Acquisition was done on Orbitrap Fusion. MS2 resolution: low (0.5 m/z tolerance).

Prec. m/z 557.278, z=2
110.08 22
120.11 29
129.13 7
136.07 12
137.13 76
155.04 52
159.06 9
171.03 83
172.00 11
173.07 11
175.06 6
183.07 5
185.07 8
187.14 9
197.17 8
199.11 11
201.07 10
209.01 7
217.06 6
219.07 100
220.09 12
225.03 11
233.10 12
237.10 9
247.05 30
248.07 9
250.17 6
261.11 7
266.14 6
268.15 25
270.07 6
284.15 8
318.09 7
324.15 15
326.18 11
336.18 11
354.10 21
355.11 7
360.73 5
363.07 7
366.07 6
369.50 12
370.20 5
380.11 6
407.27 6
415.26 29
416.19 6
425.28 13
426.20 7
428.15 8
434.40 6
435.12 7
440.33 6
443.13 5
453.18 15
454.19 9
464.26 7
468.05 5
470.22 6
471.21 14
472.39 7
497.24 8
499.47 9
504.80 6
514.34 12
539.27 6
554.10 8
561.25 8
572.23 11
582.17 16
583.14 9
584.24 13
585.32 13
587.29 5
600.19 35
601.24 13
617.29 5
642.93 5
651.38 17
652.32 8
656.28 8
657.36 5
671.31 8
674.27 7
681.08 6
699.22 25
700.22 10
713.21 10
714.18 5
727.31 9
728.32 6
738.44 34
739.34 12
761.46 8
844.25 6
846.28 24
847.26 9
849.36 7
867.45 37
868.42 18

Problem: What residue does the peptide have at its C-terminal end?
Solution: Lysine, K.

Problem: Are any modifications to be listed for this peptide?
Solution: Affirmative: a heavy SILAC label on K9.

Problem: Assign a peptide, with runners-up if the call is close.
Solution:
  DMESHVFLK(+8)	high, 99%

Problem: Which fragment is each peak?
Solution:
110.08 H immonium
120.11 F immonium
137.13 y1-H2O+
155.04 y1+
219.07 a2+
247.05 b2+
250.17 y2-H2O+
268.15 y2+
326.18 y5++
415.26 y3+
416.19 y3+ isotope
435.12 a4+
514.34 y4+
572.23 a5+
582.17 b5-H2O+
600.19 b5+
601.24 b5+ isotope
651.38 y5+
652.32 y5+ isotope
699.22 b6+
700.22 b6+ isotope
738.44 y6+
739.34 y6+ isotope
846.28 b7+
847.26 b7+ isotope
849.36 y7-H2O+
867.45 y7+
868.42 y7+ isotope

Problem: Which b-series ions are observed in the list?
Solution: b2, b5, b6 and b7.

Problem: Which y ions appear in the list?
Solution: y1, y2, y3, y4, y5, y6 and y7.